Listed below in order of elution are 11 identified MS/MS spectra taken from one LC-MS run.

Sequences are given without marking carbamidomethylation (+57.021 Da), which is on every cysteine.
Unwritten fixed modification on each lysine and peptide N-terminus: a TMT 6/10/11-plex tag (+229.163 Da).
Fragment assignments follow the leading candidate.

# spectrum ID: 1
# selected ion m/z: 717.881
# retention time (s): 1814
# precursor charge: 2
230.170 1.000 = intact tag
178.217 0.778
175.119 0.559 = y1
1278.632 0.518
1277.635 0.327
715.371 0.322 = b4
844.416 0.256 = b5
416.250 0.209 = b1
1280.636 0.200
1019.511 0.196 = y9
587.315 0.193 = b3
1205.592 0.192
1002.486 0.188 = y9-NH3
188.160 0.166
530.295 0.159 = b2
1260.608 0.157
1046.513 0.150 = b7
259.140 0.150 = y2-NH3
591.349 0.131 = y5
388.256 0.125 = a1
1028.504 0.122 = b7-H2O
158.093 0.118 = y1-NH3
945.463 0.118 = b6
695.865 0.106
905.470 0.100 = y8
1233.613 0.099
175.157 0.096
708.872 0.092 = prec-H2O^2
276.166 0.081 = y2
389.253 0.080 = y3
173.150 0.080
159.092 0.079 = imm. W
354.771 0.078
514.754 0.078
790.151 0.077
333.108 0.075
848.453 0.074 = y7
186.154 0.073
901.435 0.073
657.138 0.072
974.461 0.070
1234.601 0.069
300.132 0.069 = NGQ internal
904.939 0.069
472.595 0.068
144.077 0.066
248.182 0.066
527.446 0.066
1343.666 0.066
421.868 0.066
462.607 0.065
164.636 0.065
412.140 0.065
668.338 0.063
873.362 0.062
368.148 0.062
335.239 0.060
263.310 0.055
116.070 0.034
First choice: WNGQETTLTR
Estimated probability: 99%
Alternatives: -
Explained intensity: 51% | Order taken from the database: none

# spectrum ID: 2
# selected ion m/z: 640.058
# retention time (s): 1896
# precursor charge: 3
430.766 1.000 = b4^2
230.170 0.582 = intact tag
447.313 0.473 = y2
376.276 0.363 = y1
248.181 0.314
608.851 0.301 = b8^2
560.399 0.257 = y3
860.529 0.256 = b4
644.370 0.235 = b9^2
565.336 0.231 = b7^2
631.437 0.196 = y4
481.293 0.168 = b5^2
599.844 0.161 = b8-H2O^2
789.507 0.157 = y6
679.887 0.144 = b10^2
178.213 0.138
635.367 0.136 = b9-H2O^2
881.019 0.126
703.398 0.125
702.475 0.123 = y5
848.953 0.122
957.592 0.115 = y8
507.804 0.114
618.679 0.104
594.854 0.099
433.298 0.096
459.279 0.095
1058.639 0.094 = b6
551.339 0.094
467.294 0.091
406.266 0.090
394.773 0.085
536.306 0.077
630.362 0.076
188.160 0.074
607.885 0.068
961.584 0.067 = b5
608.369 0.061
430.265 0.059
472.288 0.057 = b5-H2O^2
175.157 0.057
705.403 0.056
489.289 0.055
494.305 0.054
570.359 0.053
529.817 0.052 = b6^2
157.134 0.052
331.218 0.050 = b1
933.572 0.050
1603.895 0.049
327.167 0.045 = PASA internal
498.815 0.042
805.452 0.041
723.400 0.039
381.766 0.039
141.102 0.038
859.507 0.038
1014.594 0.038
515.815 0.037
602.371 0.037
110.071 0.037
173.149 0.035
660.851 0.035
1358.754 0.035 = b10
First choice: TKGDTPASAALAK
Estimated probability: 99%
Alternatives: -
Explained intensity: 64% | Order taken from the database: K2-D4

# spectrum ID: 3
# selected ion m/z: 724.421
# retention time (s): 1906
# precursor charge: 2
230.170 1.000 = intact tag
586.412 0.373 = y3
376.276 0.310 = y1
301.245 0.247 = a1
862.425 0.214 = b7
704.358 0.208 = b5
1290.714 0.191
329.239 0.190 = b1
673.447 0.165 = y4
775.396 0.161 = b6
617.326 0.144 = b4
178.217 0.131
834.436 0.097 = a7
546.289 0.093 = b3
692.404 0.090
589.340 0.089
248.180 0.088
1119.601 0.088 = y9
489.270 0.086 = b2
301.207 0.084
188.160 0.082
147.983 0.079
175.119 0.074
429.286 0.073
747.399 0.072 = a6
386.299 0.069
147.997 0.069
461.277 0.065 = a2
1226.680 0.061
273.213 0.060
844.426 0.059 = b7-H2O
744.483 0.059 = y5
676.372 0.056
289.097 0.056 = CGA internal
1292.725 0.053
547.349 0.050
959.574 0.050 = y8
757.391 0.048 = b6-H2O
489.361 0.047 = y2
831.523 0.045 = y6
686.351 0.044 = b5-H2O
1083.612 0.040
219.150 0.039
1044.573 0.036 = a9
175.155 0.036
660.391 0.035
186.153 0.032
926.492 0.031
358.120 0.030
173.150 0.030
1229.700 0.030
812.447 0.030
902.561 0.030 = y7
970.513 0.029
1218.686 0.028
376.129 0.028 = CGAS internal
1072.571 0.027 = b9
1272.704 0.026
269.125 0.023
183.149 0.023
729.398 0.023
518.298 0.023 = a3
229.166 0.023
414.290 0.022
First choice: VCGASASPLK
Estimated probability: 99%
Alternatives: -
Explained intensity: 68% | Order taken from the database: none

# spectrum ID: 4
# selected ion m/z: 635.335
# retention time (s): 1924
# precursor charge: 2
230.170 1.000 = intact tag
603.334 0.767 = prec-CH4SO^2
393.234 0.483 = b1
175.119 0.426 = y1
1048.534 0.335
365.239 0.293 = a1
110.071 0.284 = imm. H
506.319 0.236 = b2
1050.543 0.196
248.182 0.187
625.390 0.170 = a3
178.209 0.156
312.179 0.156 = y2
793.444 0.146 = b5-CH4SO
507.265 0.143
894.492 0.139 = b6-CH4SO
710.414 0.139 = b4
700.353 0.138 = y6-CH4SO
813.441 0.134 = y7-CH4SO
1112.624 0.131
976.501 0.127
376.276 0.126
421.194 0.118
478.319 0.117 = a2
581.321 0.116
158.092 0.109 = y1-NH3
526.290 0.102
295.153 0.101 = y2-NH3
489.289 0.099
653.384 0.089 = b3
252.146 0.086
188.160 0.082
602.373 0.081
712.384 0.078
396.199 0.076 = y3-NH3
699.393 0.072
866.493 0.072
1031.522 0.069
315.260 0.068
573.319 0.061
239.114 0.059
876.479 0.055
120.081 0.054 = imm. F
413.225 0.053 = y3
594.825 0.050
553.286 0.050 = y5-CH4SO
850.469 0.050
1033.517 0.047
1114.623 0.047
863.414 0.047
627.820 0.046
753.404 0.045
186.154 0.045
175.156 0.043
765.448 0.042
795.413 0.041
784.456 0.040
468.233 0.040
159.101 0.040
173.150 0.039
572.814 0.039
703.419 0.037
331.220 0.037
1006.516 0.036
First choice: YIFGM[+15.9949]THR
Estimated probability: 99%
Alternatives: -
Explained intensity: 60% | Order taken from the database: none

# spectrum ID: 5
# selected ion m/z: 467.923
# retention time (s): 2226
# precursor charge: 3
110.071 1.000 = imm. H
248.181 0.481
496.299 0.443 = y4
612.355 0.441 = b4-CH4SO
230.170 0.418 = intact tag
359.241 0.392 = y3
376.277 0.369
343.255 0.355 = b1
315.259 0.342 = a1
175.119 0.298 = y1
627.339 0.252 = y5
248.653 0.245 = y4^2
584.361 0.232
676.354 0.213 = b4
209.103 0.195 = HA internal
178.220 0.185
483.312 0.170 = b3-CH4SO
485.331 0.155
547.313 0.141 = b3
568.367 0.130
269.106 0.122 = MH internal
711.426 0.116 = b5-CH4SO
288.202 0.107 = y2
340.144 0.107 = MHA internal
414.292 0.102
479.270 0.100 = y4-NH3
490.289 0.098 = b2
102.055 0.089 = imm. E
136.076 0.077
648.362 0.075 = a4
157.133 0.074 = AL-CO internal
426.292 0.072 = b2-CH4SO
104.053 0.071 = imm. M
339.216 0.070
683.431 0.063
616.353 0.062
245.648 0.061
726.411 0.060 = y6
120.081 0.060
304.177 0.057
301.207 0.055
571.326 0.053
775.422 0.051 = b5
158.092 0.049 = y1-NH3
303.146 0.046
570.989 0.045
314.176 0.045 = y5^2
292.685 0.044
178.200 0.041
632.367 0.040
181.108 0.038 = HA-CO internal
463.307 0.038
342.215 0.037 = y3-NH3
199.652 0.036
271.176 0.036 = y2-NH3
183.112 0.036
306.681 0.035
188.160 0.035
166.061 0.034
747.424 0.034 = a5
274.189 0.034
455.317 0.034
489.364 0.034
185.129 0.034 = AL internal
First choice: IM[+15.9949]GEVMHALR
Estimated probability: 99%
Alternatives: -
Explained intensity: 70% | Order taken from the database: none

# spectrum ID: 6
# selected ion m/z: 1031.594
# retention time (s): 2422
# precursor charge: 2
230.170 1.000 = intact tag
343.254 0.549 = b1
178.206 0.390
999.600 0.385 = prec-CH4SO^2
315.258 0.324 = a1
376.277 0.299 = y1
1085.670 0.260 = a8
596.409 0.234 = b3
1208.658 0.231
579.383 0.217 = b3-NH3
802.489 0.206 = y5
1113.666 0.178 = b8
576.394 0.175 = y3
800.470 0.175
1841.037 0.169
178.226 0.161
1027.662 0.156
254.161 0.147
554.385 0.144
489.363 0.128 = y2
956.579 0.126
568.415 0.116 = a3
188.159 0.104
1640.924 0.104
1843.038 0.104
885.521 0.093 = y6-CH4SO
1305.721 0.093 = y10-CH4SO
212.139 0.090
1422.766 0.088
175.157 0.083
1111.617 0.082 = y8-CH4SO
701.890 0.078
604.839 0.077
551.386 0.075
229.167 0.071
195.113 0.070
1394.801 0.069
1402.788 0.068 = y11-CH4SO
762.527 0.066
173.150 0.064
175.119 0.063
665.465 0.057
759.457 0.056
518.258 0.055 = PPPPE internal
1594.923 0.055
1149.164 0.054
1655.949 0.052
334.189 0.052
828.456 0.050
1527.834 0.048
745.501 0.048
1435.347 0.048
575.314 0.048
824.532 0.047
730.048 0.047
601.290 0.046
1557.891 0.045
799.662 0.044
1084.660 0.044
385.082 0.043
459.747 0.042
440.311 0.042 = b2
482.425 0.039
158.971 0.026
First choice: LPRPPPPEM[+15.9949]PESLK
Estimated probability: 99%
Alternatives: -
Explained intensity: 54% | Order taken from the database: P4-E8, P10-E11

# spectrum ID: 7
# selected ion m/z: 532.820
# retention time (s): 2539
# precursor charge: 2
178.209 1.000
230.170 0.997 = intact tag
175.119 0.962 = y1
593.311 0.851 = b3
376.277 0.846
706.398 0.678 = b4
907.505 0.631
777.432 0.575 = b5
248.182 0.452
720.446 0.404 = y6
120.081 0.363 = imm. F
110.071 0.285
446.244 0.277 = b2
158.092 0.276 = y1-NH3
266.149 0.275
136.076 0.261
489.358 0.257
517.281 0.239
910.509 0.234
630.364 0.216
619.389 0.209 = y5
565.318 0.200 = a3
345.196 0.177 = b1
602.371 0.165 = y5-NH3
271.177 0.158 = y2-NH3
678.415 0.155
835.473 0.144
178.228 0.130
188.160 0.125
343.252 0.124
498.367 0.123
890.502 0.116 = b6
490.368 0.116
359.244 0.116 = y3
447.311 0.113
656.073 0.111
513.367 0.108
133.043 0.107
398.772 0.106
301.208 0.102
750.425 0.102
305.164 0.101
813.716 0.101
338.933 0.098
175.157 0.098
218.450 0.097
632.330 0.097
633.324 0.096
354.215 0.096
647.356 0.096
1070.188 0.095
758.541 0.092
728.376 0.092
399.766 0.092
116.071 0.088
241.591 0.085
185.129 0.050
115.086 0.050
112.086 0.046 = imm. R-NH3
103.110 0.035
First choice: DTFIALR
Estimated probability: 99%
Alternatives: -
Explained intensity: 45% | Order taken from the database: none

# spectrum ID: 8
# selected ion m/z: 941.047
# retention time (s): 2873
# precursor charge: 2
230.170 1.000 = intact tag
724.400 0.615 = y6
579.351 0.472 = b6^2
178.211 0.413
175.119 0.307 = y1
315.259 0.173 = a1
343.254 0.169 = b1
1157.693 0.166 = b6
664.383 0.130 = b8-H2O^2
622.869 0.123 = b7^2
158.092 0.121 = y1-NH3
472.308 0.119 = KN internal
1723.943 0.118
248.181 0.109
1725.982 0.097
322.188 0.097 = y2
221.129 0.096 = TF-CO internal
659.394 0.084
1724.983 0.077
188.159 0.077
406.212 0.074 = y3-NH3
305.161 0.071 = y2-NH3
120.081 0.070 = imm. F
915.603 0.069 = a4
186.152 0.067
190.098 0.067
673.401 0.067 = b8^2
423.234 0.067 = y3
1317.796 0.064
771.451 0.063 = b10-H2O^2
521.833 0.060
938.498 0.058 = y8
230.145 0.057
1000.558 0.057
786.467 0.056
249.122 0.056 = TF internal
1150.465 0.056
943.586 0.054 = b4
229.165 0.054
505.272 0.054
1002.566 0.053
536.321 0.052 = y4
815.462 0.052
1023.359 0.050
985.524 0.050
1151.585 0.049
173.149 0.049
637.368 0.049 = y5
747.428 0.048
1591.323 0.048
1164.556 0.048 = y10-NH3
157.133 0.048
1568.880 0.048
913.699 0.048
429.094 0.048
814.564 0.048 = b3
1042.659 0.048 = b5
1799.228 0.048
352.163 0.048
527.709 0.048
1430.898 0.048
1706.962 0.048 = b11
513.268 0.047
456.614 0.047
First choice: IKNEVDSTLTFR
Estimated probability: 99%
Alternatives: -
Explained intensity: 65% | Order taken from the database: K2-N3

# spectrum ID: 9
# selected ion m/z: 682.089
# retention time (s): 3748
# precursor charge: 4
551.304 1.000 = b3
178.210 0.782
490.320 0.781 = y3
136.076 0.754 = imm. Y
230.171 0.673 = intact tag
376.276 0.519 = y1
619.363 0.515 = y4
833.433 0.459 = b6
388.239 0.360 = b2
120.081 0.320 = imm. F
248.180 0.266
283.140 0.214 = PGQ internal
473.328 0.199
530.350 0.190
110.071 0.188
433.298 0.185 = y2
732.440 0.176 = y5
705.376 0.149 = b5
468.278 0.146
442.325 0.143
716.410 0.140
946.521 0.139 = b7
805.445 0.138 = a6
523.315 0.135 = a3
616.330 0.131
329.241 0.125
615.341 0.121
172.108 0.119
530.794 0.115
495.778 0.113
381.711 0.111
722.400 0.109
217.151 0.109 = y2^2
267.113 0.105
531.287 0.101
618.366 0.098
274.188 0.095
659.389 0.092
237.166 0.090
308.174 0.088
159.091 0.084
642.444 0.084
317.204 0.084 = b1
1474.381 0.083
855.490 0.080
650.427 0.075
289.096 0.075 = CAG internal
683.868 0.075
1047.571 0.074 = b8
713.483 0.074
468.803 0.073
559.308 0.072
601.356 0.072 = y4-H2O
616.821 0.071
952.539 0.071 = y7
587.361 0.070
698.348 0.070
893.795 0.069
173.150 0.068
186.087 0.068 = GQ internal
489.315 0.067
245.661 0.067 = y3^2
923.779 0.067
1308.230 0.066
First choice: SAYPGQITSNM[+15.9949]FCAGYLEGGK
Estimated probability: 99%
Alternatives: -
Explained intensity: 59% | Order taken from the database: P4-G5, S9-A14, G15-Y16

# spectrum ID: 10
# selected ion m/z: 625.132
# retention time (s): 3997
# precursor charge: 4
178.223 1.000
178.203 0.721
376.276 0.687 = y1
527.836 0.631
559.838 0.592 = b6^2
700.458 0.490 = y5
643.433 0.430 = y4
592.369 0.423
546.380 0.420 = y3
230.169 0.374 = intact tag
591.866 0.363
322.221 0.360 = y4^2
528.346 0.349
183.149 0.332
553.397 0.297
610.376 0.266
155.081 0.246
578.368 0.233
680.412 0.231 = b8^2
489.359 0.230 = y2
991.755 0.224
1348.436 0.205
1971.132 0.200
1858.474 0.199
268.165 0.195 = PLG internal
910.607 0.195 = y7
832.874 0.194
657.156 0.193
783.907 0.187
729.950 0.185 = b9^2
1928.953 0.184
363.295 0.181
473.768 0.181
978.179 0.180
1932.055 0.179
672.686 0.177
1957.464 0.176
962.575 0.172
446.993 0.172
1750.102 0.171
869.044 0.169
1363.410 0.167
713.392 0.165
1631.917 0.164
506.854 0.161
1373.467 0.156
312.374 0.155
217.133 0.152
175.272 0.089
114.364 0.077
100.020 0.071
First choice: KM[+15.9949]GLVDQLVEPLGPGIK
Estimated probability: 99%
Alternatives: -
Explained intensity: 31% | Order taken from the database: K1-D6, Q7-L8, P11-L12

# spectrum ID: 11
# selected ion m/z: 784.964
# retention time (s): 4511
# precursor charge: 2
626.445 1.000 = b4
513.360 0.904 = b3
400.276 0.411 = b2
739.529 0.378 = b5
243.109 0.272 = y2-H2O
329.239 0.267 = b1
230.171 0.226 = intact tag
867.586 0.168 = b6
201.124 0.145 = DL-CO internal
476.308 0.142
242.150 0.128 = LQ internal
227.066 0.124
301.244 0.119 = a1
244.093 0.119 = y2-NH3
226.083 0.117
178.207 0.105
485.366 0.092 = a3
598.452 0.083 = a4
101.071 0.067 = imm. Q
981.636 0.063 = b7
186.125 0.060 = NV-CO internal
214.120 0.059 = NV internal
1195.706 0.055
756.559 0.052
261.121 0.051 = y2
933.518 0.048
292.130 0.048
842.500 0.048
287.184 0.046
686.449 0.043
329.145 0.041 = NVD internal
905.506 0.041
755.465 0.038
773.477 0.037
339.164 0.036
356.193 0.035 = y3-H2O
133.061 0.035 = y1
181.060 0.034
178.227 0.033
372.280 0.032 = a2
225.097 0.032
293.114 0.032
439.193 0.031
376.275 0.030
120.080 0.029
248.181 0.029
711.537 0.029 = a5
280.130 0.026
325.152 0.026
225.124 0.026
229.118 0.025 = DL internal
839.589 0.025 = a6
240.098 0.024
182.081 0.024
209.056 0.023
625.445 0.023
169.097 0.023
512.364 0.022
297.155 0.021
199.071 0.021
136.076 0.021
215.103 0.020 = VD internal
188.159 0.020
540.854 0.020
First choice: VALILQNVDLQN
Estimated probability: 99%
Alternatives: -
Explained intensity: 76% | Order taken from the database: V8-L10

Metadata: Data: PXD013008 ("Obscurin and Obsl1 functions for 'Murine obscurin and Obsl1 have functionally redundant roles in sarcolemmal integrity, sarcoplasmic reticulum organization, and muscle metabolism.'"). The sample comes from Mus musculus. The digestion used trypsin. The fragmentation method was HCD, and the measurements were made on LTQ Orbitrap Elite.